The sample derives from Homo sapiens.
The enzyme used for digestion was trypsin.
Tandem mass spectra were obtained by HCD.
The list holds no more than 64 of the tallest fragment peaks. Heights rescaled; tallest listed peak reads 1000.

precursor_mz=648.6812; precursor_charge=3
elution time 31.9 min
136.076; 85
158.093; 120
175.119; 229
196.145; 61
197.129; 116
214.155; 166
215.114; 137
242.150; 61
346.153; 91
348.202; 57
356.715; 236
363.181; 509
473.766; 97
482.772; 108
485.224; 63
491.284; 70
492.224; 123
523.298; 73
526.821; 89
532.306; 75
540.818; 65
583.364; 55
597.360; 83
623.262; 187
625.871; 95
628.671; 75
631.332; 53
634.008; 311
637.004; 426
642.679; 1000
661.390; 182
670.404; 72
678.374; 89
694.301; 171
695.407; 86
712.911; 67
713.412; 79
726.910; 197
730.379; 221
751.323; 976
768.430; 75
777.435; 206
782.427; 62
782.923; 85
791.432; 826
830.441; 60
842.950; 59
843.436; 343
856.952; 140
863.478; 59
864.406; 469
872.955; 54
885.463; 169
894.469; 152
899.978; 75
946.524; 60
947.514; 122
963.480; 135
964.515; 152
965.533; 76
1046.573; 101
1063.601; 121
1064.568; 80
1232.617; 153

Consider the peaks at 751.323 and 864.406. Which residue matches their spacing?
The interval measures 113.083 and matches leucine or isoleucine (L/I), residue mass 113.084.

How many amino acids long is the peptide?
Residues: 18.

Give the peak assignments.
158.09 y(1)-17
175.12 y(1)
214.16 a(2)
215.11 y(2)-17
242.15 b(2)
346.15 y(3)-17
348.20 b(6)-17^2+
356.72 b(6)^2+
363.18 y(3)
482.77 b(9)-17^2+
491.28 b(9)^2+
492.22 y(4)
532.31 b(10)-17^2+
540.82 b(10)^2+
597.36 b(11)^2+
623.26 y(5)
625.87 b(12)^2+
642.68 parent-18^3+
661.39 b(13)^2+
694.30 y(6)
726.91 b(14)^2+
730.38 y(14)^2+
751.32 y(7)
782.43 b(15)-18^2+
782.92 b(15)-17^2+
791.43 b(15)^2+
843.44 y(16)-17^2+
856.95 b(16)^2+
863.48 b(8)-17
864.41 y(8)
885.46 b(17)^2+
899.98 y(17)-17^2+
963.48 y(9)
1063.60 b(10)-17
1232.62 y(12)

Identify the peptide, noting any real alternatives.
QLSRARPATVLGAMEMGR [99%]

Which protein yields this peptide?
Aldo-keto reductase family 7 member A3 (AKR7A3, O95154), residues 4 to 21; the same sequence is also encoded elsewhere (other genes: 1).

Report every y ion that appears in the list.
y1, y3, y4, y5, y6, y7, y8, y9, y12 and y14.